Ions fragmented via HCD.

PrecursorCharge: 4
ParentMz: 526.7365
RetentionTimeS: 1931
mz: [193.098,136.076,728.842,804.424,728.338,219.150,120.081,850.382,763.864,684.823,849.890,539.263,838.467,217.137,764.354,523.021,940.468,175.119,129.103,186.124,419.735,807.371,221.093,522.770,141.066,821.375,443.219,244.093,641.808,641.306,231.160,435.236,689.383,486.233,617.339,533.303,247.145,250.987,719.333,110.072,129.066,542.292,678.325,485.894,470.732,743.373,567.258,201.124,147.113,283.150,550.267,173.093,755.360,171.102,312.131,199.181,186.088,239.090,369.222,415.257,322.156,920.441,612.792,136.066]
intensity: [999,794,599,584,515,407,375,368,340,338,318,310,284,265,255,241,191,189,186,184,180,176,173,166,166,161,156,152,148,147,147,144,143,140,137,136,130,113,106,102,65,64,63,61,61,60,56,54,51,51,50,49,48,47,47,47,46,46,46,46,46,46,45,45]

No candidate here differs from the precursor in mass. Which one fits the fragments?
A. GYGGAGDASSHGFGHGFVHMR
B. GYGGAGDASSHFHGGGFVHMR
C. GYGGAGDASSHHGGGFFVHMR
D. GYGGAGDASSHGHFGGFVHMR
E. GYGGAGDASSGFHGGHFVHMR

Option E, GYGGAGDASSGFHGGHFVHMR. Looking at matched b and y ions, we get 13 for A, 11 for B, 11 for C, 11 for D and 15 for E.

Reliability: 99%
Annotated peaks: 110.072 imm(H), 120.081 imm(F), 129.066 int GA, 136.076 imm(Y), 175.119 y1, 186.088 int GGA, 193.098 a2, 219.150 int FV-CO, 221.093 b2, 244.093 int AGD, 247.145 int FV, 443.219 y3, 470.732 y8²⁺, 485.894 y13³⁺, 539.263 y9²⁺, 542.292 y4, 612.792 y10²⁺, 641.306 y11²⁺, 641.808 y11²⁺ isotope, 684.823 y12²⁺, 719.333 y13-H2O²⁺, 728.338 y13²⁺, 728.842 y13²⁺ isotope, 763.864 y14²⁺, 821.375 y15²⁺, 849.890 y16²⁺, 940.468 y8